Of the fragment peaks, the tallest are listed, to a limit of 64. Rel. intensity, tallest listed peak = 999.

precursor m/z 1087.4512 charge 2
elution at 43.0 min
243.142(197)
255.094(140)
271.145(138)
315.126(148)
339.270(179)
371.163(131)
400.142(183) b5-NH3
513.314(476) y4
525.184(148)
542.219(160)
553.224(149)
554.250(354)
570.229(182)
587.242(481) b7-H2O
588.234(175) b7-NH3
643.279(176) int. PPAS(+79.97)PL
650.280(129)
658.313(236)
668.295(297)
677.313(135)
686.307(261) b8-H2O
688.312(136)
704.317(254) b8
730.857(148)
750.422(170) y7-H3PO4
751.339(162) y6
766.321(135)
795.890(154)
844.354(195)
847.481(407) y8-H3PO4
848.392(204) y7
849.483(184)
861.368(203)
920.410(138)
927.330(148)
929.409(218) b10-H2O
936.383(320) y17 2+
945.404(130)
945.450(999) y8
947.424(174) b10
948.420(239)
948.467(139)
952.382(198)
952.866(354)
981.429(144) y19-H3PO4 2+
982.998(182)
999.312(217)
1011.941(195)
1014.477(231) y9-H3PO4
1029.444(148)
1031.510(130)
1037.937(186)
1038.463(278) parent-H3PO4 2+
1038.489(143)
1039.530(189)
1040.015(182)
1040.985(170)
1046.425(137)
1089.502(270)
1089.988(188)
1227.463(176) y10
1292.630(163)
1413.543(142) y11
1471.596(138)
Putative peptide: NSTGGTSVGWDS(+79.97)PPAS(+79.97)PLQR
Confidence: very likely, 95%
Calculated mass: 2172.8878 Da | Matched intensity: 42% | Bonds covered: 8 of 19 | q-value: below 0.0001 | Taxon: Homo sapiens | Order not shown by the fragments: N1-T3, G4-V8, D11-S12, A15-S16, P17-R20

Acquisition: The origin of the sample is Homo sapiens. The protease here was trypsin. Instrument | autoflex.